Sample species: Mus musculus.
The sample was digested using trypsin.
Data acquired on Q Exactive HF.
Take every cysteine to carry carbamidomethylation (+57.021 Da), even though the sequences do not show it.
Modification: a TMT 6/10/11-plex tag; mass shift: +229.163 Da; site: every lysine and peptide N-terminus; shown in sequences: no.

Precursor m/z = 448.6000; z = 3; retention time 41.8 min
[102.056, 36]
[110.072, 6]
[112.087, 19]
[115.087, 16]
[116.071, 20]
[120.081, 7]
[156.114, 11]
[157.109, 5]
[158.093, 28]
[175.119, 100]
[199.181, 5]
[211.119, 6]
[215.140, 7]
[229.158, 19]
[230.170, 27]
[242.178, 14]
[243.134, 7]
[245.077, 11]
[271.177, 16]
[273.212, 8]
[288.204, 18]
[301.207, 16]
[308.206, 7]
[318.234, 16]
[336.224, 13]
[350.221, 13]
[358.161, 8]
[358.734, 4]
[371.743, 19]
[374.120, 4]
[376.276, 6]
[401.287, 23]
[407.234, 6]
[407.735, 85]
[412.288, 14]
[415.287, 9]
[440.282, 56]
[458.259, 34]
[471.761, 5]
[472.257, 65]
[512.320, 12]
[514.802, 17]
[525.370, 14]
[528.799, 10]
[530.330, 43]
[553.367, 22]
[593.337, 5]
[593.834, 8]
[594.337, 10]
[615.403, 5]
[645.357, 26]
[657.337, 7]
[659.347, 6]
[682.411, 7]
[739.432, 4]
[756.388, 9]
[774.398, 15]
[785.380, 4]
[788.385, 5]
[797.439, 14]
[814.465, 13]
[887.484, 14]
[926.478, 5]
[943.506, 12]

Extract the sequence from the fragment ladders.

The precursor m/z of 448.6000 at charge 3+ translates to a neutral mass of 1342.778 Da.

Series: y; read from: C-terminus; start: water plus a proton (19.018):
y1 175.119: +156.101 = R
y2 288.204: +113.085 = L/I
y3 401.287: +113.083 = L/I
y4 530.330: +129.043 = E
y5 645.357: +115.027 = D
y6 774.398: +129.041 = E
y7 887.484: +113.086 = L/I
Remaining mass between the last y ion and MH+: 456.30 = a mass that would fit A + R, or L/I + N, or Q + V, after taking off the terminal +229.16

From a start of one proton (1.007), the b ions read from the N-terminal end:
b1 301.207: +300.200 = A with the terminal +229.16
b? 814.465: +513.258 = unidentified residues
b? 943.506: +129.041 = E
From the end of the b ladder to the whole peptide (MH+, less water): 382.27 = unidentified residues

Given the precursor mass, the b ion at 301.207 and the y ion at 887.484 break bonds that are 156.10 apart: R

So the match is ARLEDELLR, and its mass works out to 1342.777 Da. Telling L from I takes more than these masses.

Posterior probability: 0.99
Matched peaks: 175.12: y1 +R | 288.20: y2 +L | 401.29: y3 +L | 530.33: y4 +E | 645.36: y5 +D | 774.40: y6 +E | 887.48: y7 +L | 301.21: b1 +A | 229.16: b2++ +R | 350.22: b4++ +LE | 814.47: b5 +D | 407.74: b5++ | 943.51: b6 +E | 472.26: b6++ | 528.80: b7++ +L | 157.11: y1-H2O | 158.09: y1-NH3 | 271.18: y2-NH3 | 512.32: y4-H2O | 756.39: y6-H2O | 440.28: b2-NH3 | 553.37: b3-NH3 | 682.41: b4-NH3 | 797.44: b5-NH3 | 926.48: b6-NH3 | 273.21: a1 | 215.14: internal-LE-CO | 243.13: internal-LE | 245.08: internal-ED | 358.16: internal-LED | 374.12: internal-EDE | 102.06: imm E | 112.09: imm R-NH3 | 230.17: intact tag